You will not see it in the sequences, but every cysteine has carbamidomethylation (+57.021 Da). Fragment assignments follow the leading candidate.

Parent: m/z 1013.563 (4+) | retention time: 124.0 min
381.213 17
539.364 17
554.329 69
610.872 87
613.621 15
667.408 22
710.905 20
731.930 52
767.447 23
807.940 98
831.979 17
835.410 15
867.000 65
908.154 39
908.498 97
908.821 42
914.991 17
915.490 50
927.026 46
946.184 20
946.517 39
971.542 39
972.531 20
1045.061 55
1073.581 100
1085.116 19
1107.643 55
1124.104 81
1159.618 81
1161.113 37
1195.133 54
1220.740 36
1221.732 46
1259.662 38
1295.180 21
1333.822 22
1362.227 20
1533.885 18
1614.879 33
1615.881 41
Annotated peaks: 381.213: y3, 539.364: b5, 554.329: b11^2, 610.872: b12^2, 667.408: b13^2, 731.930: b14^2, 767.447: b15^2, 807.940: y14^2, 835.410: y7, 867.000: b17^2, 914.991: y16^2, 915.490: y16^2 M+1, 971.542: y17^2, 972.531: b20-18^2, 1045.061: y18^2, 1073.581: y19^2, 1107.643: b11, 1124.104: y20^2, 1159.618: y21^2, 1195.133: y22^2, 1220.740: b12, 1333.822: b13, 1533.885: b15, 1614.879: y14, 1615.881: y14 M+1
Top hit: IGLVRPGTALELLEAQAATGFIVDPVSNLRLPVEEAYK via the M+1 peak
Estimated probability: 90%
Also possible: -
Mods: none
Elemental formula: C184H301N47O55
Theoretical neutral mass: 4049.2201 Da
Matched intensity: 69%
Backbone bonds with an ion: 16 of 37
Measured neutral mass: 4050.223 Da (M+1 peak)
Residues the ladder does not order: I1-R5, P6-E11, V23-D24, P25-L31, P32-E35, A36-K38

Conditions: Sampled organism(s): Homo sapiens. The study asks whether the miRNA silencing factor GW182 from the cnidarian Nematostella works like its bilaterian counterparts. Fragments and mutants of Nematostella GW182 were used as baits for affinity purification from human HEK293 cells, with GST as the control, in two replicate series, to identify interaction partners such as CCR4-NOT and Argonaute. Conditions of this sample: strain: HEK293; material: cells; method: affinity purification LC-MS/MS, Q Exactive. Enzymatic digestion was performed using trypsin. Fragmented using HCD.